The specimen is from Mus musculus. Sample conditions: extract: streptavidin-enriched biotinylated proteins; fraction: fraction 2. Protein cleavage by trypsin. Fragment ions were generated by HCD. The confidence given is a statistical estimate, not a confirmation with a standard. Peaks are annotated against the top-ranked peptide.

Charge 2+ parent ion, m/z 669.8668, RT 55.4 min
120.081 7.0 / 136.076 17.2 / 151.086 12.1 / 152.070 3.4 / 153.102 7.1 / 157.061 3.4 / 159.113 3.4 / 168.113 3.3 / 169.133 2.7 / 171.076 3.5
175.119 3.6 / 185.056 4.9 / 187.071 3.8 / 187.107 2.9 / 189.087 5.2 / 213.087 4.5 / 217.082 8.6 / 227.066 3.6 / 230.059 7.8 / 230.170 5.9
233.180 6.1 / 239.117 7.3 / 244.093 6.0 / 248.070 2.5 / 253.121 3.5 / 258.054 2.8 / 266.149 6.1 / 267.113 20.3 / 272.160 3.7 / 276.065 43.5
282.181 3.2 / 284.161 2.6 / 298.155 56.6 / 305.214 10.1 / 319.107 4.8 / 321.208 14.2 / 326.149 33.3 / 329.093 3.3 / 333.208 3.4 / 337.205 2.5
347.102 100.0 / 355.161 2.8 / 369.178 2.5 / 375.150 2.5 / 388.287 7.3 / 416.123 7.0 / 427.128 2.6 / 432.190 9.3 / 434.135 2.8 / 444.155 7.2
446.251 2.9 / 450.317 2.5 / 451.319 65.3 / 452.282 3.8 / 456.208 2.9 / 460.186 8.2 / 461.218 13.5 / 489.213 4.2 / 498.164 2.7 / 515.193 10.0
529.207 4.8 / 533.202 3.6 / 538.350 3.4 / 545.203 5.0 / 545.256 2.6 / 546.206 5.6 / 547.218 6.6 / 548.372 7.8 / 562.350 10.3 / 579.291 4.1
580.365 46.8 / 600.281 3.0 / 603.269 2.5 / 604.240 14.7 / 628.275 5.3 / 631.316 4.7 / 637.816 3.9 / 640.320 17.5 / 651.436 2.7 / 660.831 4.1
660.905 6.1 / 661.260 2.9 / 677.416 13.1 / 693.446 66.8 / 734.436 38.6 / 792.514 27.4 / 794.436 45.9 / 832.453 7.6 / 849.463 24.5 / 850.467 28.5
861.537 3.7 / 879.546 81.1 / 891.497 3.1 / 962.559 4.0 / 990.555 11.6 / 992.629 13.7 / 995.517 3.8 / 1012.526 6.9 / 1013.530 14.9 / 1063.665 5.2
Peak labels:
mz,ion
451.319,y1
580.365,y2
693.446,y3
792.514,y4
879.546,y5
992.629,y6
1063.665,y7
276.065,b2
347.102,b3
460.186,b4
547.218,b5
562.350,y2-H2O
861.537,y5-H2O
258.054,b2-H2O
329.093,b3-H2O
529.207,b5-H2O
628.275,b6-H2O
248.070,a2
319.107,a3
432.190,a4
159.113,int. SV-CO
187.071,int. DA
187.107,int. SV
272.160,int. AIS
305.214,cleaved tag
Assignment: C[+57.0215]DAISVLEK[+304.2071] 99%
Theoretical neutral mass: 1337.7185 Da; From protein: Cytoplasmic dynein 1 light intermediate chain 1 (Dync1li1, Q8R1Q8); Residues: 247-255; Protein's organism: Mus musculus; Neutral mass: 1337.719 Da; Order taken from the database: C1-D2